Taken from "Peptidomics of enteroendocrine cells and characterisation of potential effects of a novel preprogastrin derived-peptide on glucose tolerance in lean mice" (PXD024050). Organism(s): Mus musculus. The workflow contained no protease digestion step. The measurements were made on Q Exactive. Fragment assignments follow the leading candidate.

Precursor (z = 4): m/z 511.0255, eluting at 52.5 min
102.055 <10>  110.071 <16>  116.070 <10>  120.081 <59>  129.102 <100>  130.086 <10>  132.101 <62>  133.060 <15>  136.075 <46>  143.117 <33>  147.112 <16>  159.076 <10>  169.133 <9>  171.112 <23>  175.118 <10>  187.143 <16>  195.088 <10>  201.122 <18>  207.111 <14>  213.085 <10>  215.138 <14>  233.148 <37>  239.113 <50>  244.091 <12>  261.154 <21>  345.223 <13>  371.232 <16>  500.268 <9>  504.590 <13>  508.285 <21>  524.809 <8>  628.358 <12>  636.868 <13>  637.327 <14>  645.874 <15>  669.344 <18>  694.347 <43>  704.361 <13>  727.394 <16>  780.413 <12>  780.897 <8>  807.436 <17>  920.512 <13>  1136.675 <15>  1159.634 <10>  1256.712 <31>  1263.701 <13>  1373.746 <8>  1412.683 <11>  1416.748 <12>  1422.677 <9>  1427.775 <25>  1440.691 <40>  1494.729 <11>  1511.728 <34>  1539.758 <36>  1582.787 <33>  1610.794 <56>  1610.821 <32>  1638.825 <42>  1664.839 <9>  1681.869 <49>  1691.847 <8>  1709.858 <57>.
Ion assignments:
* 132.101 = y1
* 233.148 = y2
* 239.113 = b2
* 1440.691 = b13
* 1539.758 = b14
* 1638.825 = b15
* 1709.858 = b16
* 637.327 = b18+++
* 215.138 = y2-H2O
* 1422.677 = b13-H2O
* 1691.847 = b16-H2O
* 1610.821 = a15
* 1681.869 = a16
* 102.055 = Imm-E
* 110.071 = Imm-H
Leading candidate: THSEDDKDLSKIAVVAVTI [90%]
Formula: C88H149N23O32
Mass error: -0.5 ppm
Explained intensity: 33%
Backbone bonds with an ion: 7 of 18
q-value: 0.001
Species: Mus musculus
Precursor neutral mass: 2040.073 Da
Order not fixed by the main ion series: T1-H2, S3-A13